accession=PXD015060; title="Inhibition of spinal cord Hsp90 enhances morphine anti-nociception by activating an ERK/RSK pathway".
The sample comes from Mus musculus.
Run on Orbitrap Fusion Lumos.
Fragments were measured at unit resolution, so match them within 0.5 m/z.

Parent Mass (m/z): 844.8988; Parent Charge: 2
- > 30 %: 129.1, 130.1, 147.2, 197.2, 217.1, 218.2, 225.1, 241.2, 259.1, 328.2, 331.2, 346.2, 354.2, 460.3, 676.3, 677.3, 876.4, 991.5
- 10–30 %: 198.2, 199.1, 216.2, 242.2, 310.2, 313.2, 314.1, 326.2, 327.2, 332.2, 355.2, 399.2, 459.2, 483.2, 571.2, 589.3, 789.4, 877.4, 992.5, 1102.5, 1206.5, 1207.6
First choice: (-17.03)-QLEESQDSLSEELAK
Match confidence: almost certain, 99%
Other candidates: none in contention
Mods: ammonia loss on the N-terminus
Theoretical neutral mass: 1687.7788 Da
Error: +2.5 ppm
Share of listed intensity explained: 64%
Protein's organism: Mus musculus
Precursor neutral mass: 1687.783 Da
Residues the ladder does not order: Q1-L2, S5-Q6
Fragment ions: 197.2 (a(2)), 676.3 (y(6)), 354.2 (b(3)), 331.2 (y(3)), 225.1 (b(2)), 218.2 (y(2)), 460.3 (y(4)), 147.2 (y(1)), 991.5 (y(9)), 876.4 (y(8)), 129.1 (y(1)-H2O), 677.3 (y(6) 13C), 589.3 (y(5)), 992.5 (y(9) 13C), 1206.5 (y(11)), 877.4 (y(8) 13C), 789.4 (y(7)), 1207.6 (y(11) 13C), 483.2 (b(4)), 326.2 (a(3)), 355.2 (b(3) 13C), 314.1 (y(3)-NH3), 1102.5 (y(10)-NH3), 313.2 (y(3)-H2O)